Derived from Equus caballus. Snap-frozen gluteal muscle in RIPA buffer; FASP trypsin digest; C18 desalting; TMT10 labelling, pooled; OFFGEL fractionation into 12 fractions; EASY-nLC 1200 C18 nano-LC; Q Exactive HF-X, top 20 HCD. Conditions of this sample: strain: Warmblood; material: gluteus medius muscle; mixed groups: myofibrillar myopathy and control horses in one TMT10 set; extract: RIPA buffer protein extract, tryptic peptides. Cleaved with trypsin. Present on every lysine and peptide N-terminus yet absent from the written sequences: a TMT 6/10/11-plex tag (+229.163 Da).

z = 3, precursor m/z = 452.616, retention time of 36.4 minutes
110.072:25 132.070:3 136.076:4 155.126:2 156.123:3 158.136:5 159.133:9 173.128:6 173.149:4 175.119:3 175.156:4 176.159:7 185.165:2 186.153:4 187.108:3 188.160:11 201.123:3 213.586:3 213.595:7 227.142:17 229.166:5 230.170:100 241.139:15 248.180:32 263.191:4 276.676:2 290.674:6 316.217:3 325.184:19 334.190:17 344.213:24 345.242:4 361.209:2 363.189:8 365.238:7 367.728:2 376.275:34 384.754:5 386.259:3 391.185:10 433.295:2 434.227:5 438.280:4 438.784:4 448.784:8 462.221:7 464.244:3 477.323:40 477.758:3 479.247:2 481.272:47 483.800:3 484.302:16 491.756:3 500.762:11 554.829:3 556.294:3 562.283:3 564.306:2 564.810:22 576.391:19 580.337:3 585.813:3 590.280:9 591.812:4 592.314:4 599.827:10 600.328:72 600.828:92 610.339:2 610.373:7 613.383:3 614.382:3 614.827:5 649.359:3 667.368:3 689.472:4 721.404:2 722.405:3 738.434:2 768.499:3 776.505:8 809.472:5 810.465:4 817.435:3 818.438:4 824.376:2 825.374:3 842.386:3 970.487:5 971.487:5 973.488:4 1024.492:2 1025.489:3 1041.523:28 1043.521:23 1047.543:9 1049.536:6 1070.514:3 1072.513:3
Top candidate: NHVSLVTK
Confidence: 0.99
Modifications: only the fixed ones; Chemical formula: C55[13C]8H108N14[15N]2O16; Matched intensity: 38%; Bonds covered: 7 of 7; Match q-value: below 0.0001; Source protein: Kelch like family member 40 (KLHL40, A0A9L0R737); Protein's organism: Equus caballus
Peak labels: 376.275: y1, 477.323: y2, 576.391: y3, 689.472: y4, 345.242: y4^2+, 776.505: y5, 344.213: b1, 481.272: b2, 241.139: b2^2+, 580.337: b3, 290.674: b3^2+, 667.368: b4, 334.190: b4^2+, 464.244: b2-17, 649.359: b4-18, 325.184: b4-18^2+, 316.217: a1, 110.072: Imm-H, 230.170: tag ion